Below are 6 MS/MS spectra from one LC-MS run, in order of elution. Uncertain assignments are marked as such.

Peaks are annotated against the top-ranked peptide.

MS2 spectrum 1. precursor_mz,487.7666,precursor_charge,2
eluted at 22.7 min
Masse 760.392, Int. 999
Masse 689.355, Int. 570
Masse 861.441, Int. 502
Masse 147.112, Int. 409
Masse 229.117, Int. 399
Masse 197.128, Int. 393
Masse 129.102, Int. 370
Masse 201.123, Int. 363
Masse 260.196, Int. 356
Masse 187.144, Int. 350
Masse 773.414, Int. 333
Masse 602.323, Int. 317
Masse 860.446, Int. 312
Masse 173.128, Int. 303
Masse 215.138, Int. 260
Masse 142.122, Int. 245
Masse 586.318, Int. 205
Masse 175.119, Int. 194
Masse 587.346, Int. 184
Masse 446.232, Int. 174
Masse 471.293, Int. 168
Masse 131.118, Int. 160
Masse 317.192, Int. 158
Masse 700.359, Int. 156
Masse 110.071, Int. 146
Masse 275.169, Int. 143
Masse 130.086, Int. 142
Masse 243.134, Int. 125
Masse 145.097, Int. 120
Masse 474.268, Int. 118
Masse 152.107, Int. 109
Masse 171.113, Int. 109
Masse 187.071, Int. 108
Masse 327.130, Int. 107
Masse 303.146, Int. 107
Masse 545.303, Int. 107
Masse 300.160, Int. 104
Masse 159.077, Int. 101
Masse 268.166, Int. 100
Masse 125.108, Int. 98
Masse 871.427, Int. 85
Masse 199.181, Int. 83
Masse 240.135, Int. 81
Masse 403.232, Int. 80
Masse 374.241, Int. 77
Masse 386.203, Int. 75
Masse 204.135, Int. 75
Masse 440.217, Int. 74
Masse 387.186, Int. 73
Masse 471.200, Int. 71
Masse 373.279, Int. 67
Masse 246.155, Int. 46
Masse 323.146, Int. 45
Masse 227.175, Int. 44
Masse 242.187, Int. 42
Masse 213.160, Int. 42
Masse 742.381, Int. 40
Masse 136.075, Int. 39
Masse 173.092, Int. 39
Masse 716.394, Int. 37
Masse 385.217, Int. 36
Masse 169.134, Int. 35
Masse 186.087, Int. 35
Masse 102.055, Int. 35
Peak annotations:
- 147.112: y1 +K
- 204.135: y2 +G
- 275.169: y3 +A
- 403.232: y4 +Q
- 474.268: y5 +A
- 587.346: y6 +L
- 716.394: y7 +E
- 773.414: y8 +G
- 860.446: y9 +S
- 201.123: b2 +LS
- 387.186: b4 +GE
- 129.102: y1-H2O
- 130.086: y1-NH3
- 385.217: y4-H2O
- 386.203: y4-NH3
- 240.135: b3-H2O
- 173.128: a2
- 102.055: imm. E
Peptide call: LSGELAQAGK as its M+1 isotope (0.90)
Theoretical neutral mass: 972.5240 Da
Intensity explained: 29%
Order taken from the database: none

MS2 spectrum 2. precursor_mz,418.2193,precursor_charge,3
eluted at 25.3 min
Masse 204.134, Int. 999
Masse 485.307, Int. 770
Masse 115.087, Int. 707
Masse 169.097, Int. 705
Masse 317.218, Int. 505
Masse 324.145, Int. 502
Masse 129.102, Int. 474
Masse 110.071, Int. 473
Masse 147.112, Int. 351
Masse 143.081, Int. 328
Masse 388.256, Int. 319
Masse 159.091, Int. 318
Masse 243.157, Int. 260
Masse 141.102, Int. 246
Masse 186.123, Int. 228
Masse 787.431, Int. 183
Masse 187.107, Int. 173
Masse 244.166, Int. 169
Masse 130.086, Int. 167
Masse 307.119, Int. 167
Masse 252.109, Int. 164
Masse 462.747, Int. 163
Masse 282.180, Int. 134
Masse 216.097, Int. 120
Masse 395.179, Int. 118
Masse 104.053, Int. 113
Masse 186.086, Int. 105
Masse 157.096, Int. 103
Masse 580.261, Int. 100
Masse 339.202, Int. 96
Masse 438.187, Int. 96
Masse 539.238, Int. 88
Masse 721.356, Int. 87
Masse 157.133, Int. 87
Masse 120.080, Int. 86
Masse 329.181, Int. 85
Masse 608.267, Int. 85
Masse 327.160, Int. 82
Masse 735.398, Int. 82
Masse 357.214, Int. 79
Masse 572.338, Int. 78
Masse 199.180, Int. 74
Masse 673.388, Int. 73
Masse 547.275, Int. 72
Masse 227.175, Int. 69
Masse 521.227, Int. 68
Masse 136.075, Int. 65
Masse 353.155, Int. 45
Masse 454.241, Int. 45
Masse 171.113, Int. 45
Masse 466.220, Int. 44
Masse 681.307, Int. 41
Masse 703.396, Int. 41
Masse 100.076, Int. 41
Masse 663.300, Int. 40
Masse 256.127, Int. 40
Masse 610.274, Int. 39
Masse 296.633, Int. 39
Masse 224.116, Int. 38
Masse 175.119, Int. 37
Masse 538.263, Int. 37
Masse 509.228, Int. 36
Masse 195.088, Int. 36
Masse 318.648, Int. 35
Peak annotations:
- 147.112: y1 +K
- 204.134: y2 +G
- 317.218: y3 +I
- 388.256: y4 +A
- 485.307: y5 +P
- 243.157: y5²⁺
- 572.338: y6 +S
- 673.388: y7 +T
- 787.431: y8 +N
- 462.747: y9²⁺ +H
- 143.081: b2 +AA
- 466.220: b4 +WH
- 580.261: b5 +N
- 681.307: b6 +T
- 129.102: y1-H2O
- 130.086: y1-NH3
- 186.123: y2-H2O
- 187.107: y2-NH3
- 547.275: y10-NH3²⁺
- 663.300: b6-H2O
- 115.087: a2
- 141.102: internal PA-CO
- 169.097: internal PA
- 171.113: internal IG
- 216.097: internal NT
- 252.109: internal HN
- 256.127: internal SPA
- 282.180: internal PAI
- 324.145: internal WH
- 339.202: internal PAIG
- 353.155: internal HNT
- 395.179: internal AWH
- 438.187: internal WHN
- 509.228: internal AWHN
- 539.238: internal WHNT
- 110.071: imm. H
- 159.091: imm. W
Peptide call: AAWHNTSPAIGK (0.99)
Theoretical neutral mass: 1251.6360 Da
Intensity explained: 82%
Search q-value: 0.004
Order taken from the database: none

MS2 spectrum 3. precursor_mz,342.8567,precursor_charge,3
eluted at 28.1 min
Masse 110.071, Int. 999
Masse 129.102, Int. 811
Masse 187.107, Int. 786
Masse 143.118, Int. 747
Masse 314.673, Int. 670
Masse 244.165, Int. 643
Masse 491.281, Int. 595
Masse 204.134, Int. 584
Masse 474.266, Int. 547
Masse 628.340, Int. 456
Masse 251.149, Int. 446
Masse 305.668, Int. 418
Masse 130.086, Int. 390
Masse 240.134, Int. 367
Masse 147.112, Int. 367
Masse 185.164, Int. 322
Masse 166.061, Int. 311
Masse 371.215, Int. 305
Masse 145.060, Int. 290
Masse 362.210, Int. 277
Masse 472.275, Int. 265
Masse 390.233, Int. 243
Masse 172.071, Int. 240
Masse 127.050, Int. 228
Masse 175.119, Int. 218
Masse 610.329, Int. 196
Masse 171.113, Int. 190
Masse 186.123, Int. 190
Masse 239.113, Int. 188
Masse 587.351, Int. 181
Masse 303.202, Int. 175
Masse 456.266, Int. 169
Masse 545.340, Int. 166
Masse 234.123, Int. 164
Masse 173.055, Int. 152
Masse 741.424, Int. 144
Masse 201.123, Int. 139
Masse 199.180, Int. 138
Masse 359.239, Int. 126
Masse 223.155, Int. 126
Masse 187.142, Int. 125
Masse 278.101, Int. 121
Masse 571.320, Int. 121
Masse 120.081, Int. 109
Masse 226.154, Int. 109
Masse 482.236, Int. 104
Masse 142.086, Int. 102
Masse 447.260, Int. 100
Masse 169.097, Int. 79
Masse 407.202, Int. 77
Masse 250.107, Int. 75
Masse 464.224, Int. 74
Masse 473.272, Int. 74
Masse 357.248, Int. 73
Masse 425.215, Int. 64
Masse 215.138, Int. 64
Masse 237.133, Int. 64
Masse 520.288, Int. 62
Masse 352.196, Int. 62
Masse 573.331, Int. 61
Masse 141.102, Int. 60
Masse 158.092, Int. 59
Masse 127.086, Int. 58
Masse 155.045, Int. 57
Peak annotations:
- 147.112: y1 +K
- 204.134: y2 +G
- 303.202: y3 +V
- 390.233: y4 +S
- 491.281: y5 +T
- 628.340: y6 +H
- 314.673: y6²⁺
- 741.424: y7 +I
- 371.215: y7²⁺
- 456.266: y9²⁺ +GI
- 173.055: b2 +N[Deamidated]G
- 129.102: y1-H2O
- 130.086: y1-NH3
- 186.123: y2-H2O
- 187.107: y2-NH3
- 473.272: y5-H2O
- 610.329: y6-H2O
- 305.668: y6-H2O²⁺
- 362.210: y7-H2O²⁺
- 447.260: y9-H2O²⁺
- 155.045: b2-H2O
- 145.060: a2
- 143.118: internal GI-CO
- 171.113: internal GI
- 223.155: internal IH-CO
- 239.113: internal HT
- 251.149: internal IH
- 352.196: internal IHT
- 425.215: internal HTSV
- 110.071: imm. H
Peptide call: N[Deamidated]GIIHTSVGK (0.98)
Theoretical neutral mass: 1025.5506 Da
Intensity explained: 65%
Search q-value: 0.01
Order taken from the database: none

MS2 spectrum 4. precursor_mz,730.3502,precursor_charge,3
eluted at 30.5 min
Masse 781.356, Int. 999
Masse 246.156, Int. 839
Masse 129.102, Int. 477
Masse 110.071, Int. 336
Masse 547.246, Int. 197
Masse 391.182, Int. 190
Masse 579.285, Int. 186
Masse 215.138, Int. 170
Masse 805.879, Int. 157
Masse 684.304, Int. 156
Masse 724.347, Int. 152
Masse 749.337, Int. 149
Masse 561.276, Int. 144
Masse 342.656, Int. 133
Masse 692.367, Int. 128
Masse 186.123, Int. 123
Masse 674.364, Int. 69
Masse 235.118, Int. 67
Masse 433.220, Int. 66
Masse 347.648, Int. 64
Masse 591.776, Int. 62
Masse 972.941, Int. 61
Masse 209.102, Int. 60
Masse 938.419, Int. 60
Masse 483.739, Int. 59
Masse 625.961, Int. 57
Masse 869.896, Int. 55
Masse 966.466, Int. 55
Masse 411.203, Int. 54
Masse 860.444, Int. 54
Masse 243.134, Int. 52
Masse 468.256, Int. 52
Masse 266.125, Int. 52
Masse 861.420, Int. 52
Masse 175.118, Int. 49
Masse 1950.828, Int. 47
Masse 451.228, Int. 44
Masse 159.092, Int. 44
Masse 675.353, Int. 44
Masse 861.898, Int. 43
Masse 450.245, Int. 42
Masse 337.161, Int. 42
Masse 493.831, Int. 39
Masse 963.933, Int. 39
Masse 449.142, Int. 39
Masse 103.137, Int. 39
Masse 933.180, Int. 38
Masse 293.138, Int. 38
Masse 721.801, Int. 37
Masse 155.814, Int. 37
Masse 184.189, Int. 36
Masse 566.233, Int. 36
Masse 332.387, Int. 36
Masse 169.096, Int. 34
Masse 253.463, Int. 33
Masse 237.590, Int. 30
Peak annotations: nothing assigned
Peptide call: not identified

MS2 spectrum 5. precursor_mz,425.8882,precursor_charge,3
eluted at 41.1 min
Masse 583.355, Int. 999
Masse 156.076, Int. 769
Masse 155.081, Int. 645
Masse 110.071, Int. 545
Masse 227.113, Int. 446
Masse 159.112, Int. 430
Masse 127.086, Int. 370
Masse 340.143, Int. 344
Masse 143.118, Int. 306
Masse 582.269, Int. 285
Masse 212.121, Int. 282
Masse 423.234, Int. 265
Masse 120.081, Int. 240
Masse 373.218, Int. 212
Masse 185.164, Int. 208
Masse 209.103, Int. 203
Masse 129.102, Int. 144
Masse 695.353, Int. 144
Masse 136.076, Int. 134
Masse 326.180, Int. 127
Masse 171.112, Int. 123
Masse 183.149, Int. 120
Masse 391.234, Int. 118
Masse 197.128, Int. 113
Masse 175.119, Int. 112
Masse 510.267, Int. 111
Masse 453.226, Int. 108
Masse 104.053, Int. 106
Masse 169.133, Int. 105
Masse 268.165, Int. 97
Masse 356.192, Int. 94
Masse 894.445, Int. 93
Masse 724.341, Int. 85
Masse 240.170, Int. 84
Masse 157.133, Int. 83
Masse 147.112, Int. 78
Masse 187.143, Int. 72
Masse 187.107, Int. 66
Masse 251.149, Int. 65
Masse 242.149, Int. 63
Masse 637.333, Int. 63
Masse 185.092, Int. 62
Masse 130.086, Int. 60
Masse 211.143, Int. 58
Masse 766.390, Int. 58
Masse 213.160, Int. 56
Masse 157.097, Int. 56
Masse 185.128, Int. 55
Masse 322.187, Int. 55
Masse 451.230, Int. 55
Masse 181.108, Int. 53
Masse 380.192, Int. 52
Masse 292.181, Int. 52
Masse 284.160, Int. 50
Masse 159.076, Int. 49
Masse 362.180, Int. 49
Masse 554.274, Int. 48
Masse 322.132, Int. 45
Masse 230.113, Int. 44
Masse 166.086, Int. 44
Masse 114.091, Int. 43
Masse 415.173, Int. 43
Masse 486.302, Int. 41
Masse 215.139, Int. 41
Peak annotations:
- 156.076: y1 +H
- 227.113: y2 +A
- 326.180: y3 +V
- 423.234: y4 +P
- 212.121: y4²⁺
- 510.267: y5 +S
- 340.143: b3 +MAH
- 453.226: b4 +I
- 582.269: b5 +E
- 695.353: b6 +L
- 766.390: b7 +A
- 209.103: y2-H2O
- 322.132: b3-H2O
- 554.274: a5
- 268.165: internal PVA
- 284.160: internal SPV
- 322.187: internal AHI
- 362.180: internal HIE-H2O
- 380.192: internal HIE
- 451.230: internal AHIE
- 104.053: imm. M
- 110.071: imm. H
Peptide call: MAHIELASPVAH (0.99)
Theoretical neutral mass: 1274.6441 Da
Intensity explained: 42%
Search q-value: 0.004
Order taken from the database: M1-H3

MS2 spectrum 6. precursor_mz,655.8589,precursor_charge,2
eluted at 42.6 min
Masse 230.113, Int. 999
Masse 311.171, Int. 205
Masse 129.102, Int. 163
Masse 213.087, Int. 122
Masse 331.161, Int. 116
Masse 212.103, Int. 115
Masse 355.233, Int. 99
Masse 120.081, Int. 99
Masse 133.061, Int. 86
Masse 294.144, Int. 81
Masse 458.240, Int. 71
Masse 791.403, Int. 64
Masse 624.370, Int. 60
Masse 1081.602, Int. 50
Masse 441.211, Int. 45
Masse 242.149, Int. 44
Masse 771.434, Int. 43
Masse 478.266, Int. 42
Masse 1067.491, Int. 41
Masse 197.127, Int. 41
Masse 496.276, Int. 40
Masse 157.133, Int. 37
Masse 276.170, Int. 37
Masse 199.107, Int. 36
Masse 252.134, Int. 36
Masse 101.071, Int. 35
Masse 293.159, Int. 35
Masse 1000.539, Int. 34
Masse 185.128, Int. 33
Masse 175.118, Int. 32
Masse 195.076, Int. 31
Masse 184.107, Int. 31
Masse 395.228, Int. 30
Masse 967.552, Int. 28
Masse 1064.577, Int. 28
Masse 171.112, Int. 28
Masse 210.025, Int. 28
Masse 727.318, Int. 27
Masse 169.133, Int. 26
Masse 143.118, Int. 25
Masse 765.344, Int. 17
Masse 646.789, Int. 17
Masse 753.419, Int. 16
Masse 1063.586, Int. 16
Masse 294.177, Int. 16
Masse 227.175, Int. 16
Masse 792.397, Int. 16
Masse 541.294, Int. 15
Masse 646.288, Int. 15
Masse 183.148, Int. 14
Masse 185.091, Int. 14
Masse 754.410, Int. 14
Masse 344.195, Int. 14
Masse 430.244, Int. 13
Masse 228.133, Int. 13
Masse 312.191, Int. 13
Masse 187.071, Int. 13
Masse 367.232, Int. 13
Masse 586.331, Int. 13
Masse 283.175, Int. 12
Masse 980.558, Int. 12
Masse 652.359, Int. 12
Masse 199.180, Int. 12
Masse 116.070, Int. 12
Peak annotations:
- 133.061: y1 +N
- 230.113: y2 +P
- 331.161: y3 +T
- 541.294: y5 +PI
- 1000.539: y9
- 212.103: b2 +NP
- 311.171: b3 +V
- 458.240: b4 +F
- 586.331: b5 +K
- 980.558: b9
- 1081.602: b10 +T
- 213.087: y2-NH3
- 195.076: b2-NH3
- 293.159: b3-H2O
- 294.144: b3-NH3
- 441.211: b4-NH3
- 1063.586: b10-H2O
- 1064.577: b10-NH3
- 184.107: a2
- 283.175: a3
- 430.244: a4
- 169.133: internal PV-CO
- 171.112: internal TP-CO
- 185.091: internal PS
- 197.127: internal PV
- 199.107: internal TP
- 276.170: internal FK
- 312.191: internal PIT
- 344.195: internal PVF
- 395.228: internal PSPI
- 496.276: internal PSPIT
- 120.081: imm. F
Peptide call: NPVFKPSPITPN (0.99)
Theoretical neutral mass: 1309.7030 Da
Intensity explained: 70%
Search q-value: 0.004
Order taken from the database: N1-P2, P6-S7, P8-I9

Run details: Proteolysis: trypsin. Acquired on Q Exactive.